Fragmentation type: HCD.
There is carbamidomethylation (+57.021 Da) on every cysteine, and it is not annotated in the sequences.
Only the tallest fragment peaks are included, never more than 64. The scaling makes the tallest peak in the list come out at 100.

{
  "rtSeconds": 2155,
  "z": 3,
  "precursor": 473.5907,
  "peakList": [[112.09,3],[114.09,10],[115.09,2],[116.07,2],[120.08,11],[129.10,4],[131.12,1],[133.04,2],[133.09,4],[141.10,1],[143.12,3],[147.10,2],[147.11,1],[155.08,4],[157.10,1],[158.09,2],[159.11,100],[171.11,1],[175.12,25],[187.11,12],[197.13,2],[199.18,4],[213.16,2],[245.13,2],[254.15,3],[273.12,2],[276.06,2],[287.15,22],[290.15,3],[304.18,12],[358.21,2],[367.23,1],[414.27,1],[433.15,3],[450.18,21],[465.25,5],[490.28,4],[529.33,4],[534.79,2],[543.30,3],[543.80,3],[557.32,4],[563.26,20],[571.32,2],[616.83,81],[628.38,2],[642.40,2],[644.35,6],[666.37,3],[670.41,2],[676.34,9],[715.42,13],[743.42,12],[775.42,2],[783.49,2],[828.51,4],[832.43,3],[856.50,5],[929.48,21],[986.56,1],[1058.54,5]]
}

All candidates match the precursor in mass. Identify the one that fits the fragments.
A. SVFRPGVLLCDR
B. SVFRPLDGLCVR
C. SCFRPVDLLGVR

SVFRPGVLLCDR, labeled A. b and y ions matched to peaks: 17 for A, 9 for B and 2 for C.

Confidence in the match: very high
Annotation: a2 (159.11), y10++ (616.83), y1 (175.12), y8 (929.48), y3 (450.18), y4 (563.26), a7 (715.42), b7 (743.42), b2 (187.11), FR internal (304.18), immonium F (120.08), y5 (676.34), b6 (644.35), y8++ (465.25), b8 (856.50), GV-CO internal (129.10), b4 (490.28), PG internal (155.08), a8 (828.51), PGV internal (254.15), y2 (290.15), y3-NH3 (433.15), y9++ iso1 (543.80), immonium R-NH3 (112.09), y11++ (666.37), y9++ (543.30), y7 (832.43), immonium C(cam) (133.04), VL internal (213.16), y2-NH3 (273.12), y1-NH3 (158.09), CD internal (276.06), y6 (775.42), y9-NH3++ (534.79), PGVL internal (367.23), GV internal (157.10)